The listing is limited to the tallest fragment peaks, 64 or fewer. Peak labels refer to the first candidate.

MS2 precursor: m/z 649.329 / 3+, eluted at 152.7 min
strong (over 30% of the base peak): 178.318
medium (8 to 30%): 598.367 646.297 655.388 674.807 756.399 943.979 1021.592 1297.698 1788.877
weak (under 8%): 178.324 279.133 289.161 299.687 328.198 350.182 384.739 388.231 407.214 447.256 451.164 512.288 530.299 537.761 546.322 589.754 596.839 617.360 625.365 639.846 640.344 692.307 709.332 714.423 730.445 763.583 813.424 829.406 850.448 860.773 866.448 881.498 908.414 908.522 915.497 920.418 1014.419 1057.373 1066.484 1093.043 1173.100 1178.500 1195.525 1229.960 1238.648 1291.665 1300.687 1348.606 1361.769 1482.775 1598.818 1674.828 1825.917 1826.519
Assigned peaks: y2 at 289.16 | y5(2+) at 299.69 | y6(2+) at 328.20 | c3 at 350.18 | y7(2+) at 384.74 | y3 at 388.23 | y5 at 598.37 | y6 at 655.39 | b6 at 692.31 | c6 at 709.33 | z8 at 881.50 | b8 at 920.42 | c9 at 1066.48 | b10 at 1178.50 | c10 at 1195.53 | z11 at 1238.65 | b12 at 1348.61 | z13 at 1482.78 | c15 at 1674.83 | c16 at 1788.88
Match: FANDLMDLEELGPLVNR (confident)
Mods: none
Bonds covered: 11 of 16
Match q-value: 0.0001

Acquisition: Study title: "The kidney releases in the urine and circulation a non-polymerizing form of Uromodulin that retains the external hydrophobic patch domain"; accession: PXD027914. The digesting enzyme was trypsin. Fragmentation was carried out by EThcD.